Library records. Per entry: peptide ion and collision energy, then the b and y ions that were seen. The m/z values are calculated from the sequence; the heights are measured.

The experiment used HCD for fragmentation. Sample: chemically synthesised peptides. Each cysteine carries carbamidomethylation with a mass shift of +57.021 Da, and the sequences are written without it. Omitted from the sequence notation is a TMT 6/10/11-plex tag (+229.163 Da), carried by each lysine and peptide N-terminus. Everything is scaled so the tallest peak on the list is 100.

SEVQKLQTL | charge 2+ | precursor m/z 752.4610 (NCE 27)
peak_mz 233.150 i 2 ann y2
peak_mz 317.202 i 7 ann b1
peak_mz 361.208 i 3 ann y3
peak_mz 446.245 i 16 ann b2
peak_mz 474.292 i 1 ann y4
peak_mz 515.818 i 22 ann b5++
peak_mz 545.313 i 10 ann b3
peak_mz 572.361 i 35 ann b6++
peak_mz 636.390 i 100 ann b7++
peak_mz 673.372 i 9 ann b4
peak_mz 686.914 i 74 ann b8++
peak_mz 831.550 i 6 ann y5
peak_mz 959.609 i 7 ann y6
peak_mz 1030.630 i 2 ann b5
peak_mz 1058.677 i 6 ann y7
peak_mz 1143.714 i 4 ann b6
peak_mz 1187.720 i 3 ann y8

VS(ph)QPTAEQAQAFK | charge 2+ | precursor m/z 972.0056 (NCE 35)
peak_mz 329.239 i 89 ann b1
peak_mz 376.276 i 100 ann y1
peak_mz 496.237 i 10 ann b2
peak_mz 523.344 i 67 ann y2
peak_mz 594.381 i 66 ann y3
peak_mz 624.296 i 5 ann b3
peak_mz 722.440 i 39 ann y4
peak_mz 793.477 i 39 ann y5
peak_mz 822.396 i 3 ann b5
peak_mz 893.433 i 4 ann b6
peak_mz 921.536 i 31 ann y6
peak_mz 1022.476 i 5 ann b7
peak_mz 1050.578 i 21 ann y7
peak_mz 1121.615 i 15 ann y8
peak_mz 1150.534 i 3 ann b8
peak_mz 1222.663 i 9 ann y9
peak_mz 1319.716 i 55 ann y10
peak_mz 1447.774 i 4 ann y11

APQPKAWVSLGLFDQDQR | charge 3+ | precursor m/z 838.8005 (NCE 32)
peak_mz 175.119 i 12 ann y1
peak_mz 301.207 i 56 ann b1
peak_mz 303.178 i 100 ann y2
peak_mz 398.260 i 2 ann b2
peak_mz 418.204 i 1 ann y3
peak_mz 490.818 i 12 ann b5++
peak_mz 526.337 i 30 ann b6++
peak_mz 546.263 i 37 ann y4
peak_mz 619.377 i 27 ann b7++
peak_mz 661.290 i 4 ann y5
peak_mz 668.911 i 30 ann b8++
peak_mz 712.427 i 20 ann b9++
peak_mz 768.969 i 11 ann b10++
peak_mz 797.479 i 15 ann b11++
peak_mz 808.358 i 7 ann y6
peak_mz 854.022 i 13 ann b12++
peak_mz 921.442 i 4 ann y7
peak_mz 927.556 i 5 ann b13++
peak_mz 978.464 i 19 ann y8
peak_mz 985.069 i 24 ann b14++
peak_mz 995.041 i 19 ann y15++
peak_mz 1049.099 i 2 ann b15++
peak_mz 1051.666 i 2 ann b6
peak_mz 1059.071 i 2 ann y16++
peak_mz 1091.548 i 7 ann y9
peak_mz 1106.612 i 28 ann b16++
peak_mz 1107.597 i 64 ann y17++
peak_mz 1170.641 i 5 ann b17++
peak_mz 1178.580 i 28 ann y10
peak_mz 1237.746 i 3 ann b7
peak_mz 1277.648 i 11 ann y11
peak_mz 1336.814 i 3 ann b8
peak_mz 1463.728 i 8 ann y12
peak_mz 1534.765 i 5 ann y13

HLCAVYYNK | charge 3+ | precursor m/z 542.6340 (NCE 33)
peak_mz 240.660 i 3 ann b2++
peak_mz 320.676 i 64 ann b3++
peak_mz 327.195 i 4 ann y3++
peak_mz 356.194 i 100 ann b4++
peak_mz 367.229 i 18 ann b1
peak_mz 376.276 i 28 ann y1
peak_mz 405.728 i 25 ann b5++
peak_mz 408.726 i 2 ann y4++
peak_mz 480.313 i 18 ann b2
peak_mz 487.260 i 2 ann b6++
peak_mz 490.319 i 84 ann y2
peak_mz 640.344 i 16 ann b3
peak_mz 653.382 i 78 ann y3
peak_mz 711.381 i 52 ann b4
peak_mz 810.449 i 46 ann b5
peak_mz 816.445 i 55 ann y4
peak_mz 915.514 i 5 ann y5
peak_mz 973.513 i 10 ann b6
peak_mz 986.551 i 2 ann y6

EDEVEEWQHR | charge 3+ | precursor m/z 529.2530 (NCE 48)
peak_mz 156.593 i 2 ann y2++
peak_mz 175.119 i 40 ann y1
peak_mz 312.178 i 16 ann y2
peak_mz 359.213 i 19 ann b1
peak_mz 440.236 i 13 ann y3
peak_mz 474.240 i 100 ann b2
peak_mz 603.282 i 69 ann b3
peak_mz 626.316 i 12 ann y4
peak_mz 702.351 i 11 ann b4
peak_mz 755.358 i 6 ann y5
peak_mz 831.393 i 6 ann b5
peak_mz 884.401 i 3 ann y6
peak_mz 960.436 i 1 ann b6

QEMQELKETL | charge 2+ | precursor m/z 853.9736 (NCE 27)
peak_mz 233.150 i 4 ann y2
peak_mz 358.229 i 41 ann b1
peak_mz 487.271 i 45 ann b2
peak_mz 618.312 i 21 ann b3
peak_mz 673.381 i 53 ann b7++
peak_mz 719.450 i 22 ann y4
peak_mz 737.902 i 100 ann b8++
peak_mz 746.370 i 17 ann b4
peak_mz 788.426 i 86 ann b9++
peak_mz 832.534 i 32 ann y5
peak_mz 875.413 i 37 ann b5
peak_mz 961.577 i 13 ann y6
peak_mz 988.497 i 13 ann b6
peak_mz 1089.635 i 12 ann y7
peak_mz 1220.676 i 20 ann y8
peak_mz 1349.718 i 22 ann y9

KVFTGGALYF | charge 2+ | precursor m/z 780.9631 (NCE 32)
peak_mz 166.086 i 1 ann y1
peak_mz 329.150 i 9 ann y2
peak_mz 496.321 i 2 ann b5++
peak_mz 524.831 i 16 ann b6++
peak_mz 560.350 i 89 ann b7++
peak_mz 587.428 i 3 ann b1
peak_mz 616.892 i 100 ann b8++
peak_mz 686.497 i 3 ann b2
peak_mz 698.424 i 30 ann b9++
peak_mz 833.565 i 2 ann b3
peak_mz 934.613 i 2 ann b4
peak_mz 991.634 i 1 ann b5
peak_mz 1048.656 i 3 ann b6
peak_mz 1119.693 i 12 ann b7
peak_mz 1232.777 i 11 ann b8

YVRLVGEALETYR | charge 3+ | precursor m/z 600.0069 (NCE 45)
peak_mz 175.119 i 100 ann y1
peak_mz 324.705 i 35 ann b3++
peak_mz 338.182 i 18 ann y2
peak_mz 381.247 i 2 ann b4++
peak_mz 393.234 i 63 ann b1
peak_mz 430.781 i 2 ann b5++
peak_mz 439.230 i 41 ann y3
peak_mz 459.292 i 7 ann b6++
peak_mz 492.302 i 36 ann b2
peak_mz 523.813 i 66 ann b7++
peak_mz 559.332 i 52 ann b8++
peak_mz 568.273 i 20 ann y4
peak_mz 615.874 i 22 ann b9++
peak_mz 648.403 i 2 ann b3
peak_mz 653.859 i 1 ann y11++
peak_mz 680.395 i 19 ann b10++
peak_mz 681.357 i 14 ann y5
peak_mz 703.394 i 3 ann y12++
peak_mz 730.919 i 2 ann b11++
peak_mz 752.394 i 23 ann y6
peak_mz 761.487 i 1 ann b4
peak_mz 812.451 i 2 ann b12++
peak_mz 881.436 i 5 ann y7
peak_mz 938.458 i 28 ann y8
peak_mz 1037.526 i 12 ann y9
peak_mz 1046.620 i 11 ann b7
peak_mz 1117.657 i 5 ann b8
peak_mz 1150.610 i 7 ann y10

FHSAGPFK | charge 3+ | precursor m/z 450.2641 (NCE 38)
peak_mz 257.652 i 94 ann b2++
peak_mz 262.176 i 2 ann y2++
peak_mz 301.168 i 71 ann b3++
peak_mz 310.702 i 39 ann y3++
peak_mz 336.687 i 12 ann b4++
peak_mz 339.213 i 3 ann y4++
peak_mz 365.198 i 24 ann b5++
peak_mz 376.276 i 100 ann y1
peak_mz 377.239 i 56 ann b1
peak_mz 413.724 i 2 ann b6++
peak_mz 418.247 i 40 ann y6++
peak_mz 514.298 i 44 ann b2
peak_mz 523.344 i 99 ann y2
peak_mz 601.330 i 18 ann b3
peak_mz 620.397 i 28 ann y3
peak_mz 672.367 i 9 ann b4
peak_mz 677.418 i 33 ann y4
peak_mz 729.388 i 12 ann b5
peak_mz 748.456 i 6 ann y5
peak_mz 835.488 i 2 ann y6

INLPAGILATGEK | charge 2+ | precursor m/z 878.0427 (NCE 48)
peak_mz 343.254 i 76 ann b1
peak_mz 376.276 i 28 ann y1
peak_mz 457.297 i 100 ann b2
peak_mz 505.318 i 4 ann y2
peak_mz 562.340 i 10 ann y3
peak_mz 570.381 i 19 ann b3
peak_mz 663.387 i 9 ann y4
peak_mz 667.434 i 1 ann b4
peak_mz 734.425 i 6 ann y5
peak_mz 738.471 i 4 ann b5
peak_mz 795.493 i 8 ann b6
peak_mz 847.509 i 4 ann y6
peak_mz 908.577 i 2 ann b7
peak_mz 1017.614 i 1 ann y8

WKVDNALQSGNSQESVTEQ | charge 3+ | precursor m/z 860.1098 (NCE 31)
peak_mz 147.076 i 100 ann y1
peak_mz 276.119 i 14 ann y2
peak_mz 377.167 i 24 ann y3
peak_mz 494.305 i 28 ann b4++
peak_mz 551.326 i 10 ann b5++
peak_mz 586.845 i 34 ann b6++
peak_mz 643.387 i 73 ann b7++
peak_mz 707.416 i 90 ann b8++
peak_mz 750.932 i 36 ann b9++
peak_mz 779.443 i 39 ann b10++
peak_mz 836.465 i 71 ann b11++
peak_mz 879.981 i 40 ann b12++
peak_mz 944.010 i 45 ann b13++
peak_mz 987.603 i 18 ann b4
peak_mz 1008.531 i 50 ann b14++
peak_mz 1052.047 i 26 ann b15++
peak_mz 1152.105 i 8 ann b17++
peak_mz 1172.683 i 10 ann b6
peak_mz 1285.767 i 16 ann b7
peak_mz 1413.825 i 19 ann b8